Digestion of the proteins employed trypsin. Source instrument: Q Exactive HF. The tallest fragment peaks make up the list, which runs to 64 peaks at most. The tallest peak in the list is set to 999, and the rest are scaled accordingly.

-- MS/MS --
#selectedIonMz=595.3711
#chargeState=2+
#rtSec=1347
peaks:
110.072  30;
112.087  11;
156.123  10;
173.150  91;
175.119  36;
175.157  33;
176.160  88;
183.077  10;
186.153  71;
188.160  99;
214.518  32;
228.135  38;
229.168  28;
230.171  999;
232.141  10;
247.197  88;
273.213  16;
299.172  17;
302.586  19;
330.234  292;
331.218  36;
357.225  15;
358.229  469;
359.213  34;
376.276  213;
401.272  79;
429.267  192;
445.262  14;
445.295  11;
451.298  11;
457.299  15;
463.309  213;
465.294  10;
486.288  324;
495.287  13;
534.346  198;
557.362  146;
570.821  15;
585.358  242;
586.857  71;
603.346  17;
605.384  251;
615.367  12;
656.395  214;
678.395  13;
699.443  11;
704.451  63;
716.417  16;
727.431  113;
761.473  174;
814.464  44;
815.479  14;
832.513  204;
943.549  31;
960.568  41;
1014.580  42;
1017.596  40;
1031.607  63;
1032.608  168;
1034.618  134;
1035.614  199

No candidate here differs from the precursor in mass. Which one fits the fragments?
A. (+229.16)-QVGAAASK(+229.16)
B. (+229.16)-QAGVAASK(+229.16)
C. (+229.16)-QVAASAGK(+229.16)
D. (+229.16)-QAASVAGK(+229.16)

Candidate B: (+229.16)-QAGVAASK(+229.16). A count of matched b and y ions gives 11 for A, 14 for B, 5 for C and 6 for D.

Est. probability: 0.99
Matched peaks:
- internal AGV, 228.135
- tag ion, 230.171
- internal AGVA, 299.172
- a1, 330.234
- b1, 358.229
- y1, 376.276
- a2, 401.272
- b2, 429.267
- y2-H2O, 445.295
- y2, 463.309
- b3, 486.288
- y3, 534.346
- a4, 557.362
- b4, 585.358
- p-NH3++, 586.857
- y4, 605.384
- b5, 656.395
- y5, 704.451
- b6, 727.431
- y6, 761.473
- b7, 814.464
- y7-NH3, 815.479
- y7, 832.513